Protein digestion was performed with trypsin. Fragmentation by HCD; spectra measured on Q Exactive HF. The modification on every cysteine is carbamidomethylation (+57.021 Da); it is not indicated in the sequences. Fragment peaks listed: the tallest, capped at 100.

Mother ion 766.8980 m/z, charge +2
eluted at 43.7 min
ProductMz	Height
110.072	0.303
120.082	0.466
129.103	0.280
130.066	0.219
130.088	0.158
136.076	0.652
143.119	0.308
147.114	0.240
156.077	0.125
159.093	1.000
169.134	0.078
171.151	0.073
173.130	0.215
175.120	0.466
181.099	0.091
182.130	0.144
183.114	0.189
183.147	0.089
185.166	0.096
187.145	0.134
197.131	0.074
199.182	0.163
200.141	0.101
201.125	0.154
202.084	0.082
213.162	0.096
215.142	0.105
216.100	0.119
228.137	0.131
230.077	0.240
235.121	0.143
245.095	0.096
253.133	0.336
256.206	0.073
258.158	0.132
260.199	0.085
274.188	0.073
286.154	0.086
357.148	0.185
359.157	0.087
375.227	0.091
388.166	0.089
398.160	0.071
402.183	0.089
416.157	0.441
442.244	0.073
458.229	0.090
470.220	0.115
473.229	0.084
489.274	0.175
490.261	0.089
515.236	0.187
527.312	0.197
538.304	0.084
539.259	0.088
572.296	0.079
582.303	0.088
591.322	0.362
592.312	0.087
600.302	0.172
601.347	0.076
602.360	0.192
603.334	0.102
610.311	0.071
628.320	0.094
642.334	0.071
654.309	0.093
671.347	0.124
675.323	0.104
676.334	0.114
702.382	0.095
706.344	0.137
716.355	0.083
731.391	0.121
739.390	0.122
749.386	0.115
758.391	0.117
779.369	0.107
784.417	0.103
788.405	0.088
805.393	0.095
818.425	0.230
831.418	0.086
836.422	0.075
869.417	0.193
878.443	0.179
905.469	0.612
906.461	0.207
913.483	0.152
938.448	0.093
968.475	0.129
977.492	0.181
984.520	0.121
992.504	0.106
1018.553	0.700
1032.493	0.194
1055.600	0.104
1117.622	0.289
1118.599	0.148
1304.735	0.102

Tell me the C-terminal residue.
That is arginine (R).

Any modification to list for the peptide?
Nope.

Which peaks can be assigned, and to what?
y1+	175.120
y2+	274.188
y4+	489.274
y5+	602.360
y7+	818.425
y8+	905.469
y9+	1018.553
y10+	1117.622
b2+	230.077
b3+	416.157
a2+	202.084
a3+	388.166
W immonium	159.093

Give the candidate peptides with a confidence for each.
{"DNWVLSSEISQVR": 0.99}

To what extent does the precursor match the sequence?
m/z calculated: 766.8888. Resulting error: +12.0 ppm.